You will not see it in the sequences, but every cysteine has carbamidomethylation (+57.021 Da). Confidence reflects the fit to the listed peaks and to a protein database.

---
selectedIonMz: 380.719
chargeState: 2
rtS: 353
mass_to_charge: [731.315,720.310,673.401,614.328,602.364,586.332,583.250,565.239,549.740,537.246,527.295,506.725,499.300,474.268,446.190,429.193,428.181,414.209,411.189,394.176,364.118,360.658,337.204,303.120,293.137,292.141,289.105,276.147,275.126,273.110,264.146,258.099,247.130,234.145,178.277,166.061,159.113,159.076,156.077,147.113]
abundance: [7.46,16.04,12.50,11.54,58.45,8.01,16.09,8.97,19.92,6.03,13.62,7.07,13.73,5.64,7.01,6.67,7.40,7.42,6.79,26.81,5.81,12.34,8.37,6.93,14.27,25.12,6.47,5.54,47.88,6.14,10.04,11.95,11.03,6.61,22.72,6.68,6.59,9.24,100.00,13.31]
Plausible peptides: {"SAGERLK": 0.65}
Neutral mass: 759.423 Da
Interpreted peaks: 147.113: y1 | 159.076: b2 | 337.204: y6 2+ | 586.332: a6 | 602.364: y5 | 614.328: b6 | 673.401: y6

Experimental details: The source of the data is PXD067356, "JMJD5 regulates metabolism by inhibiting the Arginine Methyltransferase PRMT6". Species listed for the study: Homo sapiens and Mus musculus. Sample conditions: genotype: JMJD5 catalytically dead mutant. Cleavage enzyme: trypsin. Fragmentation by HCD; spectra measured on Orbitrap Fusion Lumos.